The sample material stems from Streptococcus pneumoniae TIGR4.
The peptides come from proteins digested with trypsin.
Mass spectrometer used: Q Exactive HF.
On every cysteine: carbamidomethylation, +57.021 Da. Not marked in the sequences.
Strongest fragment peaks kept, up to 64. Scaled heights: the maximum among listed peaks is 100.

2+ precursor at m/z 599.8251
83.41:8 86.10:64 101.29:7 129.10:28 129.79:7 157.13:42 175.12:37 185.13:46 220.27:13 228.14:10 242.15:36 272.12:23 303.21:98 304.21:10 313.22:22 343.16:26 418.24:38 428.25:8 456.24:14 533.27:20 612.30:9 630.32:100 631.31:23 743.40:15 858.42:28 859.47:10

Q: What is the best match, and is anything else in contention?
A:
- IAGVDIPN(+0.98)DKR, 98%

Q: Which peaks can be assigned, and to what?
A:
630.32: y5
303.21: y2
86.10: Imm-L/I
185.13: b2
418.24: y3
175.12: y1
242.15: b3
858.42: y7
343.16: internal AGVD
272.12: internal GVD
533.27: y4
743.40: y6
228.14: internal AGV
612.30: y5-H2O

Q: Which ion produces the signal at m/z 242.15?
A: The peak at m/z 242.15 is b3: the first 3 residues (IAG), charge 1+.

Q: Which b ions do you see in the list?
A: b2 and b3.

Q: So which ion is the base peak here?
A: m/z 630.32 represents y5, namely the last 5 residues (PNDKR), charge 1+.

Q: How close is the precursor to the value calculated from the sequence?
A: The calculated m/z equals 599.8250; accordingly, the error equals +0.2 ppm.